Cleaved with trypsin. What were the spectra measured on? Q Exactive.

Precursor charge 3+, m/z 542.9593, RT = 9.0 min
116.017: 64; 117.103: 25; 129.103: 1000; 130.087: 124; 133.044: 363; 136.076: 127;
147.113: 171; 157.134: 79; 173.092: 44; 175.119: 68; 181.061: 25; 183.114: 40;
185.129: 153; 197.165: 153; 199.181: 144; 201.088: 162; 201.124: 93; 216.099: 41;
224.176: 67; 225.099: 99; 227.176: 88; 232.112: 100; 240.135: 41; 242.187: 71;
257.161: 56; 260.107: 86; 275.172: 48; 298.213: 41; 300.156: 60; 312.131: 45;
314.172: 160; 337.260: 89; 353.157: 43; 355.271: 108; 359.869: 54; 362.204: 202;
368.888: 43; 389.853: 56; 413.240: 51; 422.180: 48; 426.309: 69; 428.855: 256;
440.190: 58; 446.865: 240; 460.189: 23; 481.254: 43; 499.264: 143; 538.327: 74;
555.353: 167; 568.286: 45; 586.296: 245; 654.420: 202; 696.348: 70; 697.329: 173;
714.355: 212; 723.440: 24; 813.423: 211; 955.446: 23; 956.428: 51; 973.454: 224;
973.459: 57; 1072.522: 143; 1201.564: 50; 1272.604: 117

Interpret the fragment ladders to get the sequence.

Precursor record: m/z 542.9593 | charge 3+ | neutral mass 1625.856 Da.

y series | from C-terminus | start H2O + H+ (19.018):
y1 147.113: +128.095 = K
y2 275.172: +128.059 = Q
y3 362.204: +87.032 = S
y4 499.264: +137.060 = H
y5 586.296: +87.032 = S
y6 714.355: +128.059 = Q
y7 813.423: +99.068 = V
y8 973.454: +160.031 = C(+57.02)
y9 1072.522: +99.068 = V
y10 1201.564: +129.042 = E
y11 1272.604: +71.040 = A
Step from the final y ion to the whole peptide (MH+): 354.26 = an unassigned stretch

b series, N-terminal residue first, counted from a proton (1.007):
b2 242.187: +241.180 = a gap that could be K + L/I
b3 355.271: +113.084 = L/I
b4 426.309: +71.038 = A
b5 555.353: +129.044 = E
b6 654.420: +99.067 = V

Combined: (241.180 Da)LAEVC[+57.0215]VQSHSQK. These steps give only the mass of each gap. L = Leu or Ile.

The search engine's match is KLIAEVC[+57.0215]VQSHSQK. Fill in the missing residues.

The gap of 241.180 is KL, calculated 241.179.
Peptide mass: 1625.856 Da (calculated).

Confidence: confident, 99%
Interpreted peaks: 129.103 y1-H2O, 130.087 y1-NH3, 133.044 imm. C(cam), 147.113 y1, 157.134 internal IA-CO, 173.092 y3-NH3²⁺, 185.129 internal IA, 199.181 internal LI-CO, 201.088 internal AE, 216.099 internal QS, 224.176 b2-H2O, 225.099 internal SH, 227.176 internal LI, 232.112 internal VC[+57.0215]-CO, 242.187 b2, 257.161 y2-H2O, 260.107 internal VC[+57.0215], 275.172 y2, 298.213 internal LIA, 300.156 internal AEV, 312.131 internal SHS, 314.172 internal IAE, 337.260 b3-H2O, 353.157 internal QSH, 355.271 b3, 362.204 y3, 413.240 internal IAEV, 426.309 b4, 440.190 internal QSHS, 460.189 internal AEVC[+57.0215], 481.254 y4-H2O, 499.264 y4, 538.327 b5-NH3, 555.353 b5, 568.286 y5-H2O, 586.296 y5, 654.420 b6, 696.348 y6-H2O, 697.329 y6-NH3, 714.355 y6, 813.423 y7, 955.446 y8-H2O, 956.428 y8-NH3, 973.454 y8, 1072.522 y9, 1201.564 y10, 1272.604 y11